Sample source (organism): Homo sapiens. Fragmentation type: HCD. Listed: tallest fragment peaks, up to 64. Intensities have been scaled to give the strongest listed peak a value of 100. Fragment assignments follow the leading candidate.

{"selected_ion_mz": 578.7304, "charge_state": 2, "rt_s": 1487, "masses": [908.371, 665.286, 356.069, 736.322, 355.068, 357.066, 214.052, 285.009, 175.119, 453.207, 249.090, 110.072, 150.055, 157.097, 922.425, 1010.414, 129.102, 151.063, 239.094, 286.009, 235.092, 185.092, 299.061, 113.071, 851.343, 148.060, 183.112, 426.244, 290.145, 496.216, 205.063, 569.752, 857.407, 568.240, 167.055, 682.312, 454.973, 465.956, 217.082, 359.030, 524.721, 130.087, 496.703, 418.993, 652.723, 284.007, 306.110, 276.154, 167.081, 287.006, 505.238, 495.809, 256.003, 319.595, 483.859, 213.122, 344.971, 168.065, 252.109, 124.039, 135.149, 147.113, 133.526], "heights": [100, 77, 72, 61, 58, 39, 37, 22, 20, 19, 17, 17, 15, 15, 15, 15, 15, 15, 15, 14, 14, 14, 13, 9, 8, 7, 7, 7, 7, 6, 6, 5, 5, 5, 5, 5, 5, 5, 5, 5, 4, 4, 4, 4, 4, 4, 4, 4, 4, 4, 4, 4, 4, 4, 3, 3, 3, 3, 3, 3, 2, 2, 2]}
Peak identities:
- y1, 175.119
- b2-64, 185.092
- b2, 249.090
- y2, 290.145
- b3, 306.110
- y3, 453.207
- y4, 568.240
- y5, 665.286
- y6, 736.322
- y7, 851.343
- y8, 908.371
Candidates:
- TM(+15.99)GDAPDYDR	near certain
PTMs: oxidation on M2; Formula: C46H69N13O20S; Calculated monoisotopic mass: 1155.4503 Da; Precursor error: -3.5 ppm; Intensity explained: 38%; Cleavages seen: 8 of 9